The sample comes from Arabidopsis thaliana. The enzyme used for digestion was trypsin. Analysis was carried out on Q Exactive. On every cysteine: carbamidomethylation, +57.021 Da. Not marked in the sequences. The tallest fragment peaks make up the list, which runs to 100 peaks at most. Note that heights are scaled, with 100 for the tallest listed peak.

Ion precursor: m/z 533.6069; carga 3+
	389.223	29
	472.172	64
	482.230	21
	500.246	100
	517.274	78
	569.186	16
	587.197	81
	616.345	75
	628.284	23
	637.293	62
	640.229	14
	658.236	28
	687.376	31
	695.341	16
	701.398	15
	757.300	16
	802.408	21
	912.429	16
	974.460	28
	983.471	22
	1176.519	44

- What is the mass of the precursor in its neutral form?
  Evaluating 3 × (m/z − 1.00728) gives 1597.799 Da.

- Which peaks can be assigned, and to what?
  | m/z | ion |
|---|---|
| 517.27 | y4 |
| 616.35 | y5 |
| 687.38 | y6 |
| 802.41 | y7 |
| 974.46 | y9 |
| 1176.52 | y11 |
| 637.29 | y12^2+ |
| 912.43 | b9 |
| 983.47 | b10 |
| 500.25 | y4-17 |
| 628.28 | y12-18^2+ |
| 472.17 | int. PSDGD |
| 587.20 | int. PSDGDD |

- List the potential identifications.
  1. LLVPSDGDDAVQQNK, 0.99

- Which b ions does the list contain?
  b9 and b10.